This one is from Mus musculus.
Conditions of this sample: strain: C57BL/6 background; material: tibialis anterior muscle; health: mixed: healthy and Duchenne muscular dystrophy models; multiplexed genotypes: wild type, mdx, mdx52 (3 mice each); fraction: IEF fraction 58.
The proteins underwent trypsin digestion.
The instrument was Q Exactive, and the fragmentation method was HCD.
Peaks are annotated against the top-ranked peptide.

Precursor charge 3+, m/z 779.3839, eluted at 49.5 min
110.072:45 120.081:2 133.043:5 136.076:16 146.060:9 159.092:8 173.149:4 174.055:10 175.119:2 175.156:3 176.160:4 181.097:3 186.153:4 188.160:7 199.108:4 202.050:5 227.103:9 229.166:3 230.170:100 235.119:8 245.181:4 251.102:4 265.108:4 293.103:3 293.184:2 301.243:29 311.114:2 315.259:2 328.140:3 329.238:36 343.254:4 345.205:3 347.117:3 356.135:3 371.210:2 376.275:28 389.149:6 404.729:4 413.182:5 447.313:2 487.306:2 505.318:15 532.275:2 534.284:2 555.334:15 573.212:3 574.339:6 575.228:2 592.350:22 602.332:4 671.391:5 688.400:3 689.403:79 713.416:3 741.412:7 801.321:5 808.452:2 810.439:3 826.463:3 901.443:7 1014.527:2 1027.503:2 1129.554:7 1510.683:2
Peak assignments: 110.07 is imm(H), 133.04 is imm(C(cam)), 136.08 is imm(Y), 159.09 is imm(W), 199.11 is internal-PE-CO, 227.10 is internal-PE, 230.17 is whole tag, 235.12 is internal-HP, 301.24 is a_1, 328.14 is internal-W(+31.99)H-CO, 329.24 is b_1, 345.21 is y_4 2+, 347.12 is internal-WC(+57.02), 356.14 is internal-W(+31.99)H, 376.28 is y_1, 389.15 is internal-C(+57.02)LD, 404.73 is y_5-H2O 2+, 413.18 is internal-PEW, 487.31 is y_2-H2O, 505.32 is y_2, 555.33 is b_3, 573.21 is internal-PEWC(+57.02), 574.34 is y_3-H2O, 575.23 is internal-WC(+57.02)LD, 592.35 is y_3, 671.39 is y_4-H2O, 689.40 is y_4, 713.42 is a_4, 741.41 is b_4, 801.32 is internal-PEWC(+57.02)LD, 808.45 is y_5-H2O, 826.46 is y_5, 901.44 is b_5, 1014.53 is b_6, 1027.50 is y_6-NH3, 1129.55 is b_7, 1510.68 is b_9
Sequence: (+229.16)-VPEWC(+57.02)LDYW(+31.99)HPSEK(+229.16)
Estimated probability: 90%
Modified residues: a TMT 6/10/11-plex tag on the N-terminus, carbamidomethylation on C5, dioxidation on W9 and a TMT 6/10/11-plex tag on K14
Calculated mass: 2335.1349 Da
Matched intensity: 83%
Bond coverage: 11 of 13
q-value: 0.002
Species: Mus musculus
Precursor neutral mass: 2335.130 Da
Stretches of unproven order: P2-E3, Y8-W9